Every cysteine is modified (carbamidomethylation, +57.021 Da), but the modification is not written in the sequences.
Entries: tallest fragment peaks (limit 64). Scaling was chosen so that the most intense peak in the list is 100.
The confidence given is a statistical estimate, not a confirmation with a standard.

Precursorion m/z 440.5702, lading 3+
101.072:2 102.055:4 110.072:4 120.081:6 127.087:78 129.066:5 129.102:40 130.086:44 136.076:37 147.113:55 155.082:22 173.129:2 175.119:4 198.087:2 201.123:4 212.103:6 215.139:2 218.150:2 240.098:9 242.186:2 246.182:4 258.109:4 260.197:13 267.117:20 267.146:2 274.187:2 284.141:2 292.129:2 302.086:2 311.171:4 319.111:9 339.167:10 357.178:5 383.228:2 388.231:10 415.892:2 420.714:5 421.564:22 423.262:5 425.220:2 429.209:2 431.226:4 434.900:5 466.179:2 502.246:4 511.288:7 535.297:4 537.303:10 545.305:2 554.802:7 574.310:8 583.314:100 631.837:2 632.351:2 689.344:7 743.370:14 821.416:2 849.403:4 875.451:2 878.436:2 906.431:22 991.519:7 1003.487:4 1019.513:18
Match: GPGSALREEYLK
Assignment confidence: very high
Molecular formula: C58H94N16O19 | Theoretical neutral mass: 1318.6881 Da | Share of listed intensity explained: 66% | Cleavages seen: 7 of 11 | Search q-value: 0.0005 | Source protein: Ketol-acid reductoisomerase (NADP(+)) (ilvC, O25097) | Residues: 133-144 | Taxon: Helicobacter pylori | Neutral mass: 1318.689 Da
Annotated peaks: imm. E (102.055); a2 (127.087); y1-18 (129.102); y1-17 (130.086); imm. Y (136.076); y1 (147.113); b2 (155.082); b3 (212.103); y2-18 (242.186); y2 (260.197); y11(3+) (421.564); y3 (423.262); precursor-17(3+) (434.900); y8(2+) (511.288); y9(2+) (554.802); y10-18(2+) (574.310); y10(2+) (583.314); y11(2+) (631.837)

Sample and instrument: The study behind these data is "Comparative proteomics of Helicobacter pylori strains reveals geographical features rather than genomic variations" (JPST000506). Sample details: organism: Helicobacter pylori. For digestion, trypsin was used.